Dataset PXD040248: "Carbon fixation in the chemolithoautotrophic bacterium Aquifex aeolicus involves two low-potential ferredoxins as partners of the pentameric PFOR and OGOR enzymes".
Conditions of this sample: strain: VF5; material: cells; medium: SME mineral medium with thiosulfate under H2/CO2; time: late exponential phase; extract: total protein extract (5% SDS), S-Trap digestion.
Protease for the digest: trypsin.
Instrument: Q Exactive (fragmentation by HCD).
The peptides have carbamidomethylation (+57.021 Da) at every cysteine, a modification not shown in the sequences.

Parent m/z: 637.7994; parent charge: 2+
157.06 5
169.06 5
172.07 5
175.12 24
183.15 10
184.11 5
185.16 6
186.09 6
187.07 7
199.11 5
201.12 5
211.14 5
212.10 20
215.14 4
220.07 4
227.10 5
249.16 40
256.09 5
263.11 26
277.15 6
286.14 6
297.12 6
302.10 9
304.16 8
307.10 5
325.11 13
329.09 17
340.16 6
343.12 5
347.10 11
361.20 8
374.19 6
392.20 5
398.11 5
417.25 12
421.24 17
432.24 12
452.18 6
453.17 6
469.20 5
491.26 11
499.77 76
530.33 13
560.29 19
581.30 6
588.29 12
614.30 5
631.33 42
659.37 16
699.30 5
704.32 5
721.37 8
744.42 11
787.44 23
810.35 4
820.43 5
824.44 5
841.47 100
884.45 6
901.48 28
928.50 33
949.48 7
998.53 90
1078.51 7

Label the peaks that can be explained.
175.12,y1
361.20,y2
432.24,y3
560.29,y4
631.33,y5
744.42,y6
841.47,y7
421.24,y7 2+
928.50,y8
187.07,b2
347.10,b3
614.30,y5-NH3
824.44,y7-NH3
169.06,b2-H2O
329.09,b3-H2O

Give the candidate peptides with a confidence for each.
EGCSPIAQAWR, high

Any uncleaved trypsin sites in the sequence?
No missed cleavages.

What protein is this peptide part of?
Threonine synthase (thrC1, O66864), residues 270 to 280.

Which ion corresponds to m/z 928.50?
The signal at m/z 928.50 is annotated y8: the last 8 residues (SPIAQAWR), charge 1+.

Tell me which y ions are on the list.
y1, y2, y3, y4, y5, y6, y7 and y8.